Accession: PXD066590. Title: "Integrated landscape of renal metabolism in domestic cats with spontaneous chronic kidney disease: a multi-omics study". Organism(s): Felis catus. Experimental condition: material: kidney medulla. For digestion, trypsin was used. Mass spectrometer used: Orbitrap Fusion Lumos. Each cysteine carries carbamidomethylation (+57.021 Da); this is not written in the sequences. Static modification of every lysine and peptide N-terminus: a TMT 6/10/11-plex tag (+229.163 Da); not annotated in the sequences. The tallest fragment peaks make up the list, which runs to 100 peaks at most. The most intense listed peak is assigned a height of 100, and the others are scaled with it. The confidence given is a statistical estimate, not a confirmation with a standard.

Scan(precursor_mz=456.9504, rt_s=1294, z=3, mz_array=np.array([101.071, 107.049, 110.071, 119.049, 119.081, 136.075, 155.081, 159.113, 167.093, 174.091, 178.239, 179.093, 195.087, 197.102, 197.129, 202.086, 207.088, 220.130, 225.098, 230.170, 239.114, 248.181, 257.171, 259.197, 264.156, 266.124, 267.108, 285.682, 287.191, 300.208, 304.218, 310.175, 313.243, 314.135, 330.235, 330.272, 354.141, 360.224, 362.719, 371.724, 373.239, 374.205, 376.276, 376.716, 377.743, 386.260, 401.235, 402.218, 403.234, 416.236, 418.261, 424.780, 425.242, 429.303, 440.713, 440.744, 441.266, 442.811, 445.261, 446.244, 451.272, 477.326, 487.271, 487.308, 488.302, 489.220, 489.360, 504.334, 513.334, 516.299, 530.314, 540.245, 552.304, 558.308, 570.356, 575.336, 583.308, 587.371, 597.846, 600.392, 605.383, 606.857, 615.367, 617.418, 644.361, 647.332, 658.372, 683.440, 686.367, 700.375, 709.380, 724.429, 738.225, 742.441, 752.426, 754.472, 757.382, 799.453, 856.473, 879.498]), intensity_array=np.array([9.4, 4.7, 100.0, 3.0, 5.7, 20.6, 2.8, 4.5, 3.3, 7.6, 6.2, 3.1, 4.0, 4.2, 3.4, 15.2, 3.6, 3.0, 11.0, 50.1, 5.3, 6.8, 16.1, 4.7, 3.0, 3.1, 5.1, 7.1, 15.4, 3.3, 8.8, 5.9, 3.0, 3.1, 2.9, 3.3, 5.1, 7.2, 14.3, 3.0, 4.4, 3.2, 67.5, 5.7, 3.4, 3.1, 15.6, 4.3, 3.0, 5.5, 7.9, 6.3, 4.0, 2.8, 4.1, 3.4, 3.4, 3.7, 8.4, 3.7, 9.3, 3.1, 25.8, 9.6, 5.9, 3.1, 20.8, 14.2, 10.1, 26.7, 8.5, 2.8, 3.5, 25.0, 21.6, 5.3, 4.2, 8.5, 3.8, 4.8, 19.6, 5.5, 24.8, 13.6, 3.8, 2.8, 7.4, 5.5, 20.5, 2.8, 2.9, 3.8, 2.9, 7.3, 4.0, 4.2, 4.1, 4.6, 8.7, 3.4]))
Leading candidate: SQAVHQLK (99%)
Chemical formula: C55[13C]8H107N15[15N]2O16; Calculated monoisotopic mass: 1367.8291 Da; Bonds covered: 6 of 7; Protein: Lysine--tRNA ligase (KARS1, A0ABI7W7T6); Position in protein: 109-116; Organism: Felis catus; Measured neutral mass: 1367.829 Da; Residues whose order the peaks leave open: S1-Q2
Matched peaks: 101.071 = immonium Q | 110.071 = immonium H | 230.170 = whole tag | 376.276 = y1 | 376.716 = b5++ | 377.743 = y4++ | 440.744 = b6++ | 445.261 = b2 | 451.272 = precursor-NH3+++ | 488.302 = a3 | 489.360 = y2 | 516.299 = b3 | 587.371 = a4 | 600.392 = y3-NH3 | 615.367 = b4 | 617.418 = y3 | 724.429 = a5 | 752.426 = b5 | 754.472 = y4